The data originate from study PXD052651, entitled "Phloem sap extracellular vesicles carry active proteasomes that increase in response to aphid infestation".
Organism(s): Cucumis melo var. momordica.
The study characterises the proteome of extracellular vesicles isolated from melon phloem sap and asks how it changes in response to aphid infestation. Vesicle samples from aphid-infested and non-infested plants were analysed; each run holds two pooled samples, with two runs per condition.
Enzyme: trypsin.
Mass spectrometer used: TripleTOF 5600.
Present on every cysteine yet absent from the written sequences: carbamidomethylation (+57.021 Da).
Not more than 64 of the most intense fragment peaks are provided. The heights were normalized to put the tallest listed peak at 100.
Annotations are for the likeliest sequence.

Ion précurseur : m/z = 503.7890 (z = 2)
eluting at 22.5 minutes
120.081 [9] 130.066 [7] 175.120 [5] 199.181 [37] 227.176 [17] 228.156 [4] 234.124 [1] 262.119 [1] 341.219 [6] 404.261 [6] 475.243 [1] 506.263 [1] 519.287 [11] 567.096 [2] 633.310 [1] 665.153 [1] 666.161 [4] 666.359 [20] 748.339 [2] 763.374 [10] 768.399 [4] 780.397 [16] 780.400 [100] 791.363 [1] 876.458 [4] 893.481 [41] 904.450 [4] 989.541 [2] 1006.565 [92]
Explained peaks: 175.120 y1 +R | 404.261 y3 +TK | 519.287 y4 +D | 666.359 y5 +F | 780.400 y6 +N | 893.481 y7 +L | 227.176 b2 +IL | 341.219 b3 +N | 763.374 y6-NH3 | 876.458 y7-NH3 | 199.181 a2 | 1006.565 parent | 234.124 internal NF-CO | 262.119 internal NF | 120.081 immonium F
Best hit: ILNFDTKR, 99%
Modified residues: none
Chemical formula: C45H75N13O13
Matched intensity: 88%
Bond coverage: 6 of 7
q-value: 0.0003
Order not shown by the fragments: T6-K7